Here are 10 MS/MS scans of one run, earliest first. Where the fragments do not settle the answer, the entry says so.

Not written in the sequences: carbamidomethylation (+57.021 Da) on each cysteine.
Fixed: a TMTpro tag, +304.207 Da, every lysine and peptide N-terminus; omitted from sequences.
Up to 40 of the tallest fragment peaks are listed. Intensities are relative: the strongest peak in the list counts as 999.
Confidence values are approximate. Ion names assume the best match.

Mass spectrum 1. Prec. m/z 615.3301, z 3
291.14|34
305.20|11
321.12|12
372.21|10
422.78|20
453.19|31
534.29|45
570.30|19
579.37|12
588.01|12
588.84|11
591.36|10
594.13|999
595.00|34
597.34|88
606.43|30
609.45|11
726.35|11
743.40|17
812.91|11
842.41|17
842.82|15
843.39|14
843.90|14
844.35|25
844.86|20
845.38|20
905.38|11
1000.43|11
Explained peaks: {"b5": 844.35, "b5 2+": 422.78}
What it could be:
1) TGQPRPPGTGPTAM[+15.9949]R, 55%

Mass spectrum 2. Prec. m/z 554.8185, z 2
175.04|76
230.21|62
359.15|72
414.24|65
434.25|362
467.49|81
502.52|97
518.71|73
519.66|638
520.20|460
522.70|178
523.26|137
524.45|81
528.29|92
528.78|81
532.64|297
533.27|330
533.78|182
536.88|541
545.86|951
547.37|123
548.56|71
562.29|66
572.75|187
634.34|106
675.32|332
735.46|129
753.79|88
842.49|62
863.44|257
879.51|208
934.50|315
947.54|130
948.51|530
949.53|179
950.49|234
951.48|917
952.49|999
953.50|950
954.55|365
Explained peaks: {"y1 +R": 175.04, "y5": 562.29, "y6 +L": 675.32, "b1 +E": 434.25, "b2 +L": 547.37, "b3 +S": 634.34, "b4 +T": 735.46, "b5 +Q": 863.44, "b6 +A": 934.50, "p-H2O 2+": 545.86}
What it could be:
1) ELSTQAR, 90%
Molecular formula: C40[13C]7H82N12[15N]2O16
Theoretical neutral mass: 1107.6209 Da
Error: +1.4 ppm
Explained intensity: 24%
Organism: Streptomyces formicae
Residues whose order the peaks leave open: none

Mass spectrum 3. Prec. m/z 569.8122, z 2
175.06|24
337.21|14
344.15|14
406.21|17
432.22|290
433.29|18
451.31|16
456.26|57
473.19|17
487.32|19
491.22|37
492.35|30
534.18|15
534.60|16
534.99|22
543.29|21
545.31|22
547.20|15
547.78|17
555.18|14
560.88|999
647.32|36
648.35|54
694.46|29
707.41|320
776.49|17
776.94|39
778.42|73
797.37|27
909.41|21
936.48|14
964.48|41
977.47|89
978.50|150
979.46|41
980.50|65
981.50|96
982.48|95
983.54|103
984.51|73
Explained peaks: {"y1 +R": 175.06, "y3 +AW": 432.22, "b1 +T": 406.21, "b4 +VSD": 707.41, "b5 +A": 778.42, "b6 +W": 964.48, "b2-H2O": 487.32, "p-H2O 2+": 560.88, "y3 isotope": 433.29}
What it could be:
1) TVSDAWR, 75%

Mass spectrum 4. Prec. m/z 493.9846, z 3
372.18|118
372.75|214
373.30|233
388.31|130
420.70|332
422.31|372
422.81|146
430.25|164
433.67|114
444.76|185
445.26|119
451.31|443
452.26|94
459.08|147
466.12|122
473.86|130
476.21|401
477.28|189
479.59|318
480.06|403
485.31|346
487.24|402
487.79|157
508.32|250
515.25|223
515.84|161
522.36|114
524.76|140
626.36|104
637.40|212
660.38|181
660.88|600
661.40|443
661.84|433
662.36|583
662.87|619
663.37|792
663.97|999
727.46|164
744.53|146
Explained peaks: {"y1 +K": 451.31, "y2 +A": 522.36, "y3 +D": 637.40, "b5": 744.53, "b5 2+": 372.75, "b6 2+ +V": 422.31, "b7 2+ +D": 480.06, "b8 2+ +A": 515.25, "y1 isotope": 452.26}
What it could be:
1) LGLGVVDAK, 85%
Molecular formula: C55[13C]14H120N12[15N]4O18
Theoretical neutral mass: 1478.9318 Da
Error: +0.1 ppm
Explained intensity: 19%
Organism: Streptomyces formicae
Residues whose order the peaks leave open: L1-V5

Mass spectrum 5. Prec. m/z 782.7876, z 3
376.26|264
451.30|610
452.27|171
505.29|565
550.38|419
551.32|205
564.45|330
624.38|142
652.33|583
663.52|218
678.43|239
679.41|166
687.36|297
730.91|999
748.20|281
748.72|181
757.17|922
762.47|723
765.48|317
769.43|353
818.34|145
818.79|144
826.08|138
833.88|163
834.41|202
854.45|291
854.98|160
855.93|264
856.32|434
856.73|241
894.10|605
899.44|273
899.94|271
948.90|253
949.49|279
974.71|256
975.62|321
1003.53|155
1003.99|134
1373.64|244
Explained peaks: {"y1 +K": 451.30, "y3 +LV": 663.52, "y6 +PTL": 974.71, "b4": 678.43, "b16 2+": 948.90, "y13-H2O 2+": 826.08, "b6-H2O": 854.45, "y2 or b3": 550.38, "y14 2+ or b15 2+": 899.44, "y1 isotope": 452.27}
What it could be:
1) SASQPPQSADVPTLLVK, 40%

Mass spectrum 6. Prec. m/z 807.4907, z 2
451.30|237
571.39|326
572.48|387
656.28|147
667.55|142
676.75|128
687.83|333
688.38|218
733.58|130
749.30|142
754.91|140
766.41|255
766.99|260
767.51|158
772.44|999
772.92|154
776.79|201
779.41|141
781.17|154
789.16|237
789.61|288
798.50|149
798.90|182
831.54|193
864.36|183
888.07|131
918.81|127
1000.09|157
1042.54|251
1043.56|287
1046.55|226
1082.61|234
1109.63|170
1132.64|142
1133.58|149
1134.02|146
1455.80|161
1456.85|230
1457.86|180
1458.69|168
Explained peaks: {"y5": 571.39, "y9": 1082.61, "b6": 1043.56, "p-H2O 2+": 798.50}
What it could be:
1) NINQLRPSVLR, 35%

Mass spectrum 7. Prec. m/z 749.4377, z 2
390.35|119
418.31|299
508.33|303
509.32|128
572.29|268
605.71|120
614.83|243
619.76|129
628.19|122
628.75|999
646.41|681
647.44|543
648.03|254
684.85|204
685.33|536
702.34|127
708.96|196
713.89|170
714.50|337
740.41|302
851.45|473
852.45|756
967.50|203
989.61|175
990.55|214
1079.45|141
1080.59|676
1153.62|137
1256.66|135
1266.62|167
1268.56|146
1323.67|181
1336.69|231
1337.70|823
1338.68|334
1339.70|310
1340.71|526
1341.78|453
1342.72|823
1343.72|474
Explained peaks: no ion series assigned
What it could be: not identified

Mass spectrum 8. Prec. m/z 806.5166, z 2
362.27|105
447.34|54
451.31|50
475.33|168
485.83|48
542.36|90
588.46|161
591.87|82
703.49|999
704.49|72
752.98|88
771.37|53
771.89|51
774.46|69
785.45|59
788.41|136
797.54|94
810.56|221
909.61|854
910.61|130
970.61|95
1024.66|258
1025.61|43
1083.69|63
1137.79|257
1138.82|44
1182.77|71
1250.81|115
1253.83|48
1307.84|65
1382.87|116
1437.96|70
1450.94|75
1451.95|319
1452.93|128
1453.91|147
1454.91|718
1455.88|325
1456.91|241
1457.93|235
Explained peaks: {"y8": 810.56, "y9 +V": 909.61, "y10 +D": 1024.66, "y11 +L": 1137.79, "y12 +L": 1250.81, "b1 +G": 362.27, "b2 +L": 475.33, "b3 +L": 588.46, "b4 +D": 703.49, "b7 +VPA": 970.61, "b8 +I": 1083.69, "b9 +V": 1182.77, "b10 +A": 1253.83, "b12 +IA": 1437.96, "b5-NH3": 785.45, "a2": 447.34, "a5": 774.46, "p-H2O 2+": 797.54, "b4 isotope": 704.49, "y9 isotope": 910.61, "y10 isotope": 1025.61, "y11 isotope": 1138.82}
What it could be:
1) GLLDVPAIVAIAR, 90%
Molecular formula: C68[13C]7H131N17[15N]2O19
Theoretical neutral mass: 1611.0044 Da
Error: +8.8 ppm
Explained intensity: 58%
Residues whose order the peaks leave open: P6-A7, I11-A12

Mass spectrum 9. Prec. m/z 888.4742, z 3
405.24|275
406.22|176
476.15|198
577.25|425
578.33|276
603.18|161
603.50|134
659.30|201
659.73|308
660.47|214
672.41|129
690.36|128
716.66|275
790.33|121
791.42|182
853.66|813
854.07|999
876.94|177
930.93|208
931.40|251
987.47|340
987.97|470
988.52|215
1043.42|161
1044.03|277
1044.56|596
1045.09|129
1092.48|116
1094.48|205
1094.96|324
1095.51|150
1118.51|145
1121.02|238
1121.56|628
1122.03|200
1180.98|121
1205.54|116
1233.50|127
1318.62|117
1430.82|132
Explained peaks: no ion series assigned
What it could be: unknown

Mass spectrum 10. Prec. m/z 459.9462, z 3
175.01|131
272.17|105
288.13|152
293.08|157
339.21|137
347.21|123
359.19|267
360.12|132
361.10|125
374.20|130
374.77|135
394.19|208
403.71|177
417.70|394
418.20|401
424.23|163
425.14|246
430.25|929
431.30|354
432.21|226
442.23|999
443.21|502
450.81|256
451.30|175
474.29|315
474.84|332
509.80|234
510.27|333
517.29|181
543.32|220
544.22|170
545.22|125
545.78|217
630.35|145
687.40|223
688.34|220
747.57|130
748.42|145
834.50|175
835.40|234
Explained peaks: no ion series assigned
What it could be: not identified

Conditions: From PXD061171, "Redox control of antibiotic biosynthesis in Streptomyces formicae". Organism: Streptomyces formicae. Recorded for this sample: material: whole-cell biomass; medium: SFM agar; time: 5 days growth. Proteins were subjected to digestion with trypsin. Instrument: Orbitrap Eclipse (fragmentation by CID). Fragment tolerance: 0.5 m/z.